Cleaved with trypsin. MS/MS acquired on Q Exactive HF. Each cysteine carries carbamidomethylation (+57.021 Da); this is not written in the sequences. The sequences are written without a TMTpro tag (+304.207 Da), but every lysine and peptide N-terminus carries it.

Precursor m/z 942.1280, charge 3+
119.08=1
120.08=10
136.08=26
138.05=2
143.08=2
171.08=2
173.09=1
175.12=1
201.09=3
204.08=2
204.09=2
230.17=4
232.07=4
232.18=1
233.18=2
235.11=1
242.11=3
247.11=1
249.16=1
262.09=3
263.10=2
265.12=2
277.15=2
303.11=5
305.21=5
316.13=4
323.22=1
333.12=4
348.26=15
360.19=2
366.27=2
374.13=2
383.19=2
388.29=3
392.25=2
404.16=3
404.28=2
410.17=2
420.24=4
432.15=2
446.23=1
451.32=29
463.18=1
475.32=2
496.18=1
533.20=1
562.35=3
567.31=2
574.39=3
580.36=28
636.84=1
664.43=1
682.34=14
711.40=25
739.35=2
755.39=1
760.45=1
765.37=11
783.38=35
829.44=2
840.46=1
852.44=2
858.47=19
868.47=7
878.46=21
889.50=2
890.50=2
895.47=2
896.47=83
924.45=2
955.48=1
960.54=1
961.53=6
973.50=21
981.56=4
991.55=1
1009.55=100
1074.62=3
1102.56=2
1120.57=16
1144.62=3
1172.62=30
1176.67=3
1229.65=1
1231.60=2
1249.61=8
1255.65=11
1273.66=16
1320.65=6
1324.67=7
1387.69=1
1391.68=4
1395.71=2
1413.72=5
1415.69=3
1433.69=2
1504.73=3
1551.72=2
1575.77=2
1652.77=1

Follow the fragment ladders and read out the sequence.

The precursor sits at m/z 942.1280 with charge 3+, so the neutral mass is 2823.362 Da.

y-ion ladder, read starting at the C-terminus, from H2O plus a proton (19.018):
y1 451.32: +432.30 = K(+304.21)
y2 580.36: +129.04 = E
y3 711.40: +131.04 = M
y4 858.47: +147.07 = F
y5 973.50: +115.03 = D
y6 1120.57: +147.07 = F
y7 1249.61: +129.04 = E
y8 1320.65: +71.04 = A
y9 1391.68: +71.03 = A
y10 1551.72: +160.04 = C(+57.02)
y11 1652.77: +101.05 = T
Going from the last y ion to the whole peptide (MH+): 1171.60 = a gap of unknown composition

From the N-terminus, the b series, with one proton (1.007) as its origin:
b1 420.24: +419.23 = D with the terminal +304.21
b2 567.31: +147.07 = F
b3 682.34: +115.03 = D
b4 783.38: +101.04 = T
b5 896.47: +113.09 = L/I
b6 1009.55: +113.08 = L/I
b7 1172.62: +163.07 = Y
b8 1273.66: +101.04 = T
b9 1433.69: +160.03 = C(+57.02)
b10 1504.73: +71.04 = A
b11 1575.77: +71.04 = A

The peptide comes out as DFDTLLYTCAAEFDFMEK, calculated mass 2823.363 Da. The steps do not tell L from I, so the letters chosen there are not shown by the ladders.

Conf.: 99%
Annotation:
  120.08 imm(F)
  136.08 imm(Y)
  143.08 internal AA
  173.09 internal AE-CO
  201.09 internal AE
  204.08 internal CA-CO
  232.07 internal CA
  235.11 internal FD-CO
  247.11 internal YT-H2O
  249.16 internal LY-CO
  262.09 internal TC
  263.10 internal FD
  265.12 internal YT
  277.15 internal LY
  303.11 internal CAA
  305.21 intact tag
  333.12 internal TCA
  392.25 a1
  404.16 internal TCAA
  410.17 internal FDF
  420.24 b1
  432.15 internal CAAE
  451.32 y1
  463.18 internal AEFD
  496.18 internal YTCA
  562.35 y2-H2O
  567.31 b2
  580.36 y2
  682.34 b3
  711.40 y3
  755.39 a4
  765.37 b4-H2O
  783.38 b4
  840.46 y4-H2O
  858.47 y4
  868.47 a5
  878.46 b5-H2O
  896.47 b5
  955.48 y5-H2O
  973.50 y5
  981.56 a6
  991.55 b6-H2O
  1009.55 b6
  1102.56 y6-H2O
  1120.57 y6
  1144.62 a7
  1172.62 b7
  1231.60 y7-H2O
  1249.61 y7
  1255.65 b8-H2O
  1273.66 b8
  1320.65 y8
  1391.68 y9
  1415.69 b9-H2O
  1433.69 b9
  1504.73 b10
  1551.72 y10
  1575.77 b11
  1652.77 y11